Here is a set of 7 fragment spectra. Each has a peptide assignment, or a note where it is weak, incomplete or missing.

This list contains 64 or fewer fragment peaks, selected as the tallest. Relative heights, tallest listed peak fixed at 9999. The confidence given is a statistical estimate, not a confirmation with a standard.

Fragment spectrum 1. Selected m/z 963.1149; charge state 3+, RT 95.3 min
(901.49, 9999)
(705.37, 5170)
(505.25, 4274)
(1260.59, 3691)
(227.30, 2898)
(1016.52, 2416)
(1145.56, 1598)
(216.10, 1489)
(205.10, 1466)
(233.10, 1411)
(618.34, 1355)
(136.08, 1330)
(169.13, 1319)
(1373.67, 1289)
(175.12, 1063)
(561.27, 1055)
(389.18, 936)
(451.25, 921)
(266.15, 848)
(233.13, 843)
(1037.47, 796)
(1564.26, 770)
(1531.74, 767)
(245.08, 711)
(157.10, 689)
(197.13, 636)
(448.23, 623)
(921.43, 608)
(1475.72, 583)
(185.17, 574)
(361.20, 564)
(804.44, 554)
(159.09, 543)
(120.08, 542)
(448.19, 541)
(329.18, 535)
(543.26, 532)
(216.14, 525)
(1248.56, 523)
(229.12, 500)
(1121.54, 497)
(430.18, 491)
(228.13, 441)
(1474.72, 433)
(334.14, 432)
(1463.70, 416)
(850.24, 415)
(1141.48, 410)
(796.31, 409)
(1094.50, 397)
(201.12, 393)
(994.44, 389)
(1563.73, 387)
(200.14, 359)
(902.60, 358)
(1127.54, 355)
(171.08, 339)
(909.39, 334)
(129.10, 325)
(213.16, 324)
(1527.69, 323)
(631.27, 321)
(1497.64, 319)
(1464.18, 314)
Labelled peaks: 175.12 is y1 +R, 361.20 is y2 +W, 448.23 is y3 +S, 505.25 is y4 +G, 618.34 is y5 +I, 705.37 is y6 +S, 804.44 is y7 +V, 901.49 is y8 +P, 451.25 is y8++, 1016.52 is y9 +D, 1145.56 is y10 +E, 1260.59 is y11 +D, 1373.67 is y12 +L, 1474.72 is y13 +T, 1531.74 is y14 +G, 233.10 is b2 +TM, 334.14 is b3 +T, 448.19 is b4 +N, 561.27 is b5 +L, 1141.48 is b11, 430.18 is b4-H2O, 543.26 is b5-H2O, 994.44 is b10-H2O, 205.10 is a2, 169.13 is int. PV-CO, 197.13 is int. PV, 200.14 is int. NL-CO, 201.12 is int. LS, 216.10 is int. TN, 228.13 is int. NL, 229.12 is int. LD, 245.08 is int. DE, 329.18 is int. TNL, 136.08 is immonium Y, 159.09 is immonium W, 1475.72 is y13 isotope
Possible identities:
#1 TMTNLSSGGYENTGTLDEDPVSIGSWR - 0.90
Monoisotopic mass: 2886.2978 Da; Cleavages seen: 19 of 26; Precursor neutral mass: 2886.323 Da

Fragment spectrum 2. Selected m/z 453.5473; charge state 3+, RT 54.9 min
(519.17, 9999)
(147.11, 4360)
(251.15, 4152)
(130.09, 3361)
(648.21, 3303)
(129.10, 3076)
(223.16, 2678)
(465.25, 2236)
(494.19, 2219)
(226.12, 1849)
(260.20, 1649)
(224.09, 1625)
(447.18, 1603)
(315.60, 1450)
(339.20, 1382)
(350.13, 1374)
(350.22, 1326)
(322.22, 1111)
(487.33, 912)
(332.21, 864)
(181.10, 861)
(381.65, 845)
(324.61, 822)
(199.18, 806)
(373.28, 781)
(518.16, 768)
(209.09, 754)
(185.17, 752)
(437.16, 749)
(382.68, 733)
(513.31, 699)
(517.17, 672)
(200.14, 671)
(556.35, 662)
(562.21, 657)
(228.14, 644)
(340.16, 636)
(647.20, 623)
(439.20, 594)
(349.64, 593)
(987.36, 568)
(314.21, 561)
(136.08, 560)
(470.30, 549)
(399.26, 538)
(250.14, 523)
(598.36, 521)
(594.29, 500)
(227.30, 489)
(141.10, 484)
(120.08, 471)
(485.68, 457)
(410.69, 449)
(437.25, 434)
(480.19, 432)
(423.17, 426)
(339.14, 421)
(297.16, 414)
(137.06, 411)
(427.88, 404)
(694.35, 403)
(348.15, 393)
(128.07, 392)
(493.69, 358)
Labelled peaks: 147.11 is y1 +K, 260.20 is y2 +I, 373.28 is y3 +L, 487.33 is y4 +N, 251.15 is b2 +HL, 350.22 is b3 +V, 465.25 is b4 +D, 647.20 is b5 +E[+52.9115], 493.69 is b8++ +PQN, 129.10 is y1-H2O, 130.09 is y1-NH3, 470.30 is y4-NH3, 598.36 is y5-NH3, 332.21 is b3-H2O, 223.16 is a2, 322.22 is a3, 437.25 is a4, 340.16 is int. PQN
Possible identities:
#1 HLVDEPQNLIK and an iron(III) ion in place of three protons (+52.911 Da), position not fixed by the fragments - 0.90
Precursor neutral mass: 1357.620 Da

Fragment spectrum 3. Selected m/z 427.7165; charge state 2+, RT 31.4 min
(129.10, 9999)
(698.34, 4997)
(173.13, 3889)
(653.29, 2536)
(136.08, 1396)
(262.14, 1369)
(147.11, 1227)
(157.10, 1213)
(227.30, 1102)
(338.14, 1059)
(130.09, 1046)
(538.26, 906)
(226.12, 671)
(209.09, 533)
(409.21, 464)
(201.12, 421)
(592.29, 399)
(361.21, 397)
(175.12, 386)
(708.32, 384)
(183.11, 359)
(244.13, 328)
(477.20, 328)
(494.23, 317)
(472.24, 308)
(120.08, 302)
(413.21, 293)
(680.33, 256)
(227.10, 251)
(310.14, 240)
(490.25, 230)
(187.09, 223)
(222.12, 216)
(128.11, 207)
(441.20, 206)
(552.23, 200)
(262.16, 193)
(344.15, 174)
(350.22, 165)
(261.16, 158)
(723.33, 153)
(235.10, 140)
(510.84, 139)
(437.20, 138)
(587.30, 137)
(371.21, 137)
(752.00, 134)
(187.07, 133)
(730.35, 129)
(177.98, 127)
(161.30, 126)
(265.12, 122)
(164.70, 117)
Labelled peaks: 147.11 is y1 +K, 262.14 is y2 +D, 361.21 is y3 +V, 490.25 is y4 +E, 587.30 is y5 +P, 698.34 is y6 +E[-18.0106], 157.10 is b2 +GV, 494.23 is b5 +E[-18.0106]PE, 708.32 is b7 +VD, 130.09 is y1-NH3, 244.13 is y2-H2O, 472.24 is y4-H2O, 680.33 is y6-H2O, 129.10 is a2, 209.09 is int. E[-18.0106]P, 227.10 is int. PE, 338.14 is int. E[-18.0106]PE, 344.15 is int. EVD, 437.20 is int. VE[-18.0106]PE, 441.20 is int. PEVD
Possible identities:
#1 GVE[-18.0106]PEVDK - 0.85
Monoisotopic mass: 853.4181 Da; Cleavages seen: 6 of 7; Precursor neutral mass: 853.418 Da

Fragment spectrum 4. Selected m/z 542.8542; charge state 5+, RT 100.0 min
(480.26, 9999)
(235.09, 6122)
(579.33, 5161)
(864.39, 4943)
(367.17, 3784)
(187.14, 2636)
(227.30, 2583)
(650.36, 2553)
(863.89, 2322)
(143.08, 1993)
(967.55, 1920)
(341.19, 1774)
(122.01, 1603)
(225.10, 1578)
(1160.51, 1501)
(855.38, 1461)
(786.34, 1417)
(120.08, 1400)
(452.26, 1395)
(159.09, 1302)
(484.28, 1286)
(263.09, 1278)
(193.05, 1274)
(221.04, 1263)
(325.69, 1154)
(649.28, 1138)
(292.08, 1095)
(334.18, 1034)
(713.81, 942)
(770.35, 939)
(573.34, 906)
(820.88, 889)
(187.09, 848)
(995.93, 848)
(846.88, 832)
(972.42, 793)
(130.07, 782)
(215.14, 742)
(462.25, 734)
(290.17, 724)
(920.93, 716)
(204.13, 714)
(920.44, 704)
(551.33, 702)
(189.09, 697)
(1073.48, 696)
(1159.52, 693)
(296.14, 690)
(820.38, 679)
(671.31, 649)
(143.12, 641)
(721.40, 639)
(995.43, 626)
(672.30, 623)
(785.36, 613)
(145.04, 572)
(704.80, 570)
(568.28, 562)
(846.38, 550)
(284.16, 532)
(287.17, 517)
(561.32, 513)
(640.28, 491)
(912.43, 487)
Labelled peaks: 204.13 is y2 +GK, 341.19 is y3 +H, 671.31 is y6 +ESN, 786.34 is y7 +N[+0.9840], 972.42 is y8 +W, 1073.48 is y9 +T, 1160.51 is y10 +S, 649.28 is y11++ +H, 713.81 is y12++ +E, 770.35 is y13++ +I, 820.88 is y14++ +T, 864.39 is y15++ +S, 920.93 is y16++ +I, 995.43 is y17++ +C[+45.9877], 225.10 is b2 +HS, 296.14 is b3 +A, 367.17 is b4 +A, 480.26 is b5 +L, 579.33 is b6 +V, 290.17 is b6++, 650.36 is b7 +A, 325.69 is b7++, 721.40 is b8 +A, 855.38 is b24+++, 640.28 is y11-H2O++, 704.80 is y12-H2O++, 462.25 is b5-H2O, 561.32 is b6-H2O, 452.26 is a5, 551.33 is a6, 143.08 is int. AA, 187.14 is int. TI-CO, 189.09 is int. ST, 193.05 is int. AC[+45.9877]-CO, 215.14 is int. TI, 221.04 is int. AC[+45.9877], 235.09 is int. C[+45.9877]I-CO, 263.09 is int. C[+45.9877]I, 292.08 is int. AAC[+45.9877], 159.09 is immonium W, 995.93 is y17++ isotope
Possible identities:
#1 HSAALVAAC[+45.9877]ISTIEHSTWN[+0.9840]ESNHGK - 0.55
#2 HSAALVAAC[+45.9877]ISTIEHSTWNESN[+0.9840]HGK - 0.40
The site of the modification is ambiguous.
Precursor neutral mass: 2709.235 Da

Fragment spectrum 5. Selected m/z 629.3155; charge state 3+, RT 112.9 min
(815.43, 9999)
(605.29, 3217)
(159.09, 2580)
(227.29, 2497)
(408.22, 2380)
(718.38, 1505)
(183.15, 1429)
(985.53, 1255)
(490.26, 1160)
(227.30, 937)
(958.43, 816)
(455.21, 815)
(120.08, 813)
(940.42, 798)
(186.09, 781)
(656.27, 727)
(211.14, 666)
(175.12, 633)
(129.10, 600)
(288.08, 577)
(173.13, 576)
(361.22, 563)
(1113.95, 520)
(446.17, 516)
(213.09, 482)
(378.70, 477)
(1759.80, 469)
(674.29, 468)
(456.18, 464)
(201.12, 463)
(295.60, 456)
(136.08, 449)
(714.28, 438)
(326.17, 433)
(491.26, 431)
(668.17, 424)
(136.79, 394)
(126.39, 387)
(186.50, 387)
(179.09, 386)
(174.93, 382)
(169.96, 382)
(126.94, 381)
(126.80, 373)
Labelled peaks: 175.12 is y1 +R, 361.22 is y3 +VS, 490.26 is y4 +E, 605.29 is y5 +D, 718.38 is y6 +I, 815.43 is y7 +P, 408.22 is y7++, 985.53 is y9 +GL, 288.08 is b3 +N[+0.9840]GD, 674.29 is b6 +WSI, 958.43 is b9 +VQG, 656.27 is b6-H2O, 940.42 is b9-H2O, 173.13 is int. SI-CO, 183.15 is int. LP-CO, 186.09 is int. QG, 201.12 is int. SI, 211.14 is int. LP, 326.17 is int. PID, 446.17 is int. GDWS, 455.21 is int. PIDE, 159.09 is immonium W
Possible identities:
#1 N[+0.9840]GDWSIVQGLPIDEVSR - 0.98
Monoisotopic mass: 1884.9218 Da; Cleavages seen: 10 of 16; Precursor neutral mass: 1884.925 Da

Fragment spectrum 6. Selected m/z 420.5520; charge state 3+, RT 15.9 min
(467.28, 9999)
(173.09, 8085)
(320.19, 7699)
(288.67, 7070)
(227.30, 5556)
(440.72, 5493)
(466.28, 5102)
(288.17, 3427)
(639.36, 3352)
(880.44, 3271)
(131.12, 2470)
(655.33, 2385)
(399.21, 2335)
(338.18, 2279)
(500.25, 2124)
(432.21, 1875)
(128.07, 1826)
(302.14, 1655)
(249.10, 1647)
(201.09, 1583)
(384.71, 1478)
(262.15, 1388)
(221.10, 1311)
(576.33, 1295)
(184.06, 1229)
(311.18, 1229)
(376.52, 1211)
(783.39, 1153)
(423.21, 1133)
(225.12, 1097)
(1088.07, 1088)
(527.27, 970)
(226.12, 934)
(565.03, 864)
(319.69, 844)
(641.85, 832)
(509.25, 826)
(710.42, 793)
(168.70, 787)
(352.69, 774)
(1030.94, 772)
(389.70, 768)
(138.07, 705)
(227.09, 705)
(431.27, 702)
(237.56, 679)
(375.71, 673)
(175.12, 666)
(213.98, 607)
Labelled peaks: 175.12 is y1 +R, 262.15 is y2 +S, 399.21 is y3 +H, 527.27 is y4 +Q, 655.33 is y5 +Q, 783.39 is y6 +Q, 880.44 is y7 +P, 440.72 is y7++, 509.25 is y8++ +H, 432.21 is y7-NH3++, 500.25 is y8-H2O++, 225.12 is b2-NH3
Possible identities:
#1 LQHPQQQHSR via the M+1 peak - 0.99
Monoisotopic mass: 1257.6327 Da; Cleavages seen: 8 of 9; Precursor neutral mass: 1258.634 Da (M+1 peak)

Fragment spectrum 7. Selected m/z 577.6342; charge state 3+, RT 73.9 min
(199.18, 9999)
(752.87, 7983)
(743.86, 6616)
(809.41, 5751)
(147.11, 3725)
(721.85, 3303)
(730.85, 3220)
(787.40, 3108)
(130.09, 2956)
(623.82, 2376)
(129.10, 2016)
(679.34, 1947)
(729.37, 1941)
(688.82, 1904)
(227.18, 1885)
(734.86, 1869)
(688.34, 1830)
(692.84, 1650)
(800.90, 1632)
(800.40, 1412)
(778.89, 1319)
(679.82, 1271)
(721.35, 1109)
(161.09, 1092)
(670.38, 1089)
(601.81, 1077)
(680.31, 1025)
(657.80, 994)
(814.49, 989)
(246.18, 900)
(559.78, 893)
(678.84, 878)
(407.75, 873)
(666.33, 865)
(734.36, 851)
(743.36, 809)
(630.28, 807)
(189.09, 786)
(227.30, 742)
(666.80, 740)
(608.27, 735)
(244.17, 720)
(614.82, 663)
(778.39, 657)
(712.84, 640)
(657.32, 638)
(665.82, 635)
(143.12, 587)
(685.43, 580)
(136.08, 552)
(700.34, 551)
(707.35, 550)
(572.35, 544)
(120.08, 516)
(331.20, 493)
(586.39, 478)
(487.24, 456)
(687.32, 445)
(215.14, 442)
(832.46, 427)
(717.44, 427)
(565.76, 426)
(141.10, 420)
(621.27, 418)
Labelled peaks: 147.11 is y1 +K, 246.18 is y2 +V, 623.82 is y12++, 688.34 is y13++ +E, 752.87 is y14++ +E, 809.41 is y15++ +I, 227.18 is b2 +II, 129.10 is y1-H2O, 130.09 is y1-NH3, 614.82 is y12-H2O++, 679.34 is y13-H2O++, 743.86 is y14-H2O++, 800.40 is y15-H2O++, 199.18 is a2, 215.14 is int. IT, 800.90 is y15-H2O++ isotope
Possible identities:
#1 IIEEGPITVAPPETVK + a calcium ion in place of two protons (+37.947 Da) (site open) - 0.40
Precursor neutral mass: 1729.881 Da

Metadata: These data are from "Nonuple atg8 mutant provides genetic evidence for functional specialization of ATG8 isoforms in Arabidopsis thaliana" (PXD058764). This one is from Arabidopsis thaliana. Seedlings in ½ MS or nitrogen-free ½ MS overnight, 50 µM biotin 1 h; streptavidin pull-down, on-bead trypsin digestion; nanoLC C18 120 min gradient, Orbitrap Exploris 480 DDA with FAIMS (CV −45/−60/−75 V). Sample details: strain: Col-0; material: seedlings, 7-day-old; extract: streptavidin pull-down of biotinylated proteins, on-bead trypsin digest. Enzyme: trypsin. Precursors were fragmented using HCD; instrument: Orbitrap Exploris 480.